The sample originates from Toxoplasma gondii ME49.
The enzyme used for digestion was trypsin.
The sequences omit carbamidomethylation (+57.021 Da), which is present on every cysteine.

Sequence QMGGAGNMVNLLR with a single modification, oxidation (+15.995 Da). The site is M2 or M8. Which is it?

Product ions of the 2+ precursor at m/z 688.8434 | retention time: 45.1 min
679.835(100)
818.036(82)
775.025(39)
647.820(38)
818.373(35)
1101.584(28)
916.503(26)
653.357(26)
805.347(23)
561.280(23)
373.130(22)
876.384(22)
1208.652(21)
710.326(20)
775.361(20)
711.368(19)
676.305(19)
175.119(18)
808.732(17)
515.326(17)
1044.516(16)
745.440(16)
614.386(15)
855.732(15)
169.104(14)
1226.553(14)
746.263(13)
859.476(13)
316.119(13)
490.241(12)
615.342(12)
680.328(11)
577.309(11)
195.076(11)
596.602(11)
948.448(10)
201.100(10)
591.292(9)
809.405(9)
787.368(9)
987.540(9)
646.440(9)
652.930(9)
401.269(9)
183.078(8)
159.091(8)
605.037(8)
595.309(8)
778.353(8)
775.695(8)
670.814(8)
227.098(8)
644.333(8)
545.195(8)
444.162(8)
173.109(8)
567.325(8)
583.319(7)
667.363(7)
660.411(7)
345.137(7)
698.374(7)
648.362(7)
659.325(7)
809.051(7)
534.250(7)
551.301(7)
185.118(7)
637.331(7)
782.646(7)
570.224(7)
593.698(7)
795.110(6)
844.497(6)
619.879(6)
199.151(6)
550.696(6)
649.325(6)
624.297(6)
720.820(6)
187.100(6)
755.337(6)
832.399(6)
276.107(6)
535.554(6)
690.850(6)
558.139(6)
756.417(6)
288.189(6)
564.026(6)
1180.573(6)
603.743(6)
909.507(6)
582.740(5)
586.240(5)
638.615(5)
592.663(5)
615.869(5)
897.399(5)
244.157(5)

The modification is on M2: QM[+15.9949]GGAGNMVNLLR. Agreement with y6 at 745.440, y8 at 916.503 and y11 at 1101.584 is found for M2 but not for M8.

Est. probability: 99%
Peak assignments: 679.835 -> p-H2O(2+) | 1101.584 -> y11 | 916.503 -> y8 | 175.119 -> y1 | 515.326 -> y4 | 745.440 -> y6 | 614.386 -> y5 | 746.263 -> b8-NH3 | 859.476 -> y7 | 680.328 -> p-NH3(2+) | 987.540 -> y9 | 444.162 -> b5-NH3 | 551.301 -> y11(2+) | 276.107 -> b2